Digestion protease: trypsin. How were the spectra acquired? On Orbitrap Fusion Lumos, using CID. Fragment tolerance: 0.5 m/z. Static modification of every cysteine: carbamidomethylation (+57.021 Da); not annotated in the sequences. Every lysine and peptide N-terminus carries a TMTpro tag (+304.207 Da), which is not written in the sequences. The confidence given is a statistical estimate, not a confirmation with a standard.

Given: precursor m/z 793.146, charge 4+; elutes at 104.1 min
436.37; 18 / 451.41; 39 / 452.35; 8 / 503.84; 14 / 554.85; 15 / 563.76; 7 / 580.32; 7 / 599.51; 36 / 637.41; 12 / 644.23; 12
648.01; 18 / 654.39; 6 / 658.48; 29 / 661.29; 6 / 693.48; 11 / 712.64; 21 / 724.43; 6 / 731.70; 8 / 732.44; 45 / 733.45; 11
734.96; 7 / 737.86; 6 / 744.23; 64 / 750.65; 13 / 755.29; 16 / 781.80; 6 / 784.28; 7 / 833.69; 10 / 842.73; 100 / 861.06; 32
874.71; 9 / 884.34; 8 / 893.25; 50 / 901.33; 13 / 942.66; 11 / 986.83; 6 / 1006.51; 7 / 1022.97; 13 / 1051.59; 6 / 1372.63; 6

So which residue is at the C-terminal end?
K, lysine.

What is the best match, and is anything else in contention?
MPQAPPSLCVTPYPEPSECSWK
Reliability: almost certain, 99%

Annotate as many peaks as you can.
y1 (451.41); y2 (637.41); y3 (724.43); y4 (884.34); y7^2 (599.51); y9^2 (712.64); y11^2 (842.73); y12^2 (893.25); y13^2 (942.66); y14^2 (1022.97); b1 (436.37); b3 (661.29); b4 (732.44); b10^2 (693.48); b11^2 (744.23); y11-H2O^2 (833.69); b11-H2O^2 (734.96); b3-NH3 or b9^2 (644.23); y1 M+1 (452.35); b4 M+1 (733.45)

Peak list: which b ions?
b1, b3, b4, b10 and b11.

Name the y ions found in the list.
y1, y2, y3, y4, y7, y9, y11, y12, y13 and y14.